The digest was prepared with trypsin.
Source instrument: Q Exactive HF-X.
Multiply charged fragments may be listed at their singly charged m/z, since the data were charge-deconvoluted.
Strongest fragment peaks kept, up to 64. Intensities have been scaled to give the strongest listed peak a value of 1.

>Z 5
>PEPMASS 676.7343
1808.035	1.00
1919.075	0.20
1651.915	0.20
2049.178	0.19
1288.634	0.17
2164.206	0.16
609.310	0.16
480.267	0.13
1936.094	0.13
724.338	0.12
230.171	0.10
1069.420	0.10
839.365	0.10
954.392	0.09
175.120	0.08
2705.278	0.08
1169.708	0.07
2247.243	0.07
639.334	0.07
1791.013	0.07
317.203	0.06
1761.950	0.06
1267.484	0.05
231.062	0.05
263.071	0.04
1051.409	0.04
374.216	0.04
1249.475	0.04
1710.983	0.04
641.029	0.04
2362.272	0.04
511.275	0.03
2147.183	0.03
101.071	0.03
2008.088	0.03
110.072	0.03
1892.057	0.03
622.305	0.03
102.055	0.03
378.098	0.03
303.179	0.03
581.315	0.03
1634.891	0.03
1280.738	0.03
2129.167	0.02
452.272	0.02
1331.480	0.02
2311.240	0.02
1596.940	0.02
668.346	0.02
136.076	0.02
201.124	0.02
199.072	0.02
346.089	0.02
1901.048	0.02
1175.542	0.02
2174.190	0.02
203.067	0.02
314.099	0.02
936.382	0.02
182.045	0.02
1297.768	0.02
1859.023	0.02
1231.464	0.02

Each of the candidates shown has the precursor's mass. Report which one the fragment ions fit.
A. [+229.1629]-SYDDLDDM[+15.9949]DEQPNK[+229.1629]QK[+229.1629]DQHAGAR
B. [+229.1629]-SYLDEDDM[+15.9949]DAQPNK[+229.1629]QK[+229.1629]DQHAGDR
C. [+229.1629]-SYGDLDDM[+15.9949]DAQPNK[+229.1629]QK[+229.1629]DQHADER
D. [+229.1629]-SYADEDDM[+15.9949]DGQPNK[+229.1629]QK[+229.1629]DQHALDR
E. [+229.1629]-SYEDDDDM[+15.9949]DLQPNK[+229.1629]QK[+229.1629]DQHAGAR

E, sequence [+229.1629]-SYEDDDDM[+15.9949]DLQPNK[+229.1629]QK[+229.1629]DQHAGAR.

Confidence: almost certain, 99%
Peak annotations:
- y12, 1808.035
- y13-NH3, 1919.075
- y14, 2049.178
- y15, 2164.206
- b3, 609.310
- b2, 480.267
- y13, 1936.094
- b4, 724.338
- tag ion, 230.171
- b7, 1069.420
- b5, 839.365
- b6, 954.392
- y1, 175.120
- internal PNK[+229.1629]QK[+229.1629]D, 1169.708
- y16-CH4SO, 2247.243
- y6, 639.334
- y12-NH3, 1791.013
- b1, 317.203
- b9-CH4SO, 1267.484
- internal DD, 231.062
- internal DM[+15.9949], 263.071
- b7-H2O, 1051.409
- y4, 374.216
- y11, 1710.983
- y17-CH4SO, 2362.272
- y5, 511.275
- y15-NH3, 2147.183
- imm(Q), 101.071
- imm(H), 110.072
- y6-NH3, 622.305
- imm(E), 102.055
- internal DDM[+15.9949], 378.098
- y3, 303.179
- a3, 581.315
- a2, 452.272
- b9, 1331.480
- y16, 2311.240
- y10, 1596.940
- imm(Y), 136.076
- internal DDD, 346.089
- internal DD-CO, 203.067
- b6-H2O, 936.382